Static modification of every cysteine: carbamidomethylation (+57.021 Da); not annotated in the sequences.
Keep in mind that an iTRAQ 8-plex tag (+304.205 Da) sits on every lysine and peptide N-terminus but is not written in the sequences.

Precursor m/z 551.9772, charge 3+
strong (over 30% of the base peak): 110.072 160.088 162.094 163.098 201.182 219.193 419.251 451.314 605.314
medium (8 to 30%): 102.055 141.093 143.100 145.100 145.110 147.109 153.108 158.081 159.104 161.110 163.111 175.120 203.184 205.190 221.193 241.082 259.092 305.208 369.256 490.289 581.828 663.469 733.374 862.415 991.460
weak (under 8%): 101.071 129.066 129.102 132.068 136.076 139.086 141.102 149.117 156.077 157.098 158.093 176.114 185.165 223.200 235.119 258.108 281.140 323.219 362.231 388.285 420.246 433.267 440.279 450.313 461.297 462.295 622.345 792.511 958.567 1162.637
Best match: NADQEELVK
Confidence: 99%
Modifications: only the fixed ones; Elemental formula: C57[13C]14H120N18[15N]2O24; Theoretical neutral mass: 1652.9195 Da; Matched intensity: 32%; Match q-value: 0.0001; Taxon: Homo sapiens; Neutral mass: 1652.910 Da; Order not fixed by the main ion series: L7-V8
What each peak is: 101.07 [imm Q], 102.06 [imm E], 305.21 [tag ion], 419.25 [b1], 451.31 [y1], 462.30 [a2], 490.29 [b2], 605.31 [b3], 663.47 [y3], 733.37 [b4], 792.51 [y4], 862.42 [b5], 991.46 [b6]

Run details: In terms of species, the sample is from Homo sapiens. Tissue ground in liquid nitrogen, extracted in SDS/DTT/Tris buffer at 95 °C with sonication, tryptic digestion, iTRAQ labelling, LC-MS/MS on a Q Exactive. Sample details: material: uterosacral ligament connective tissue. Digestion enzyme: trypsin. Source instrument: Q Exactive.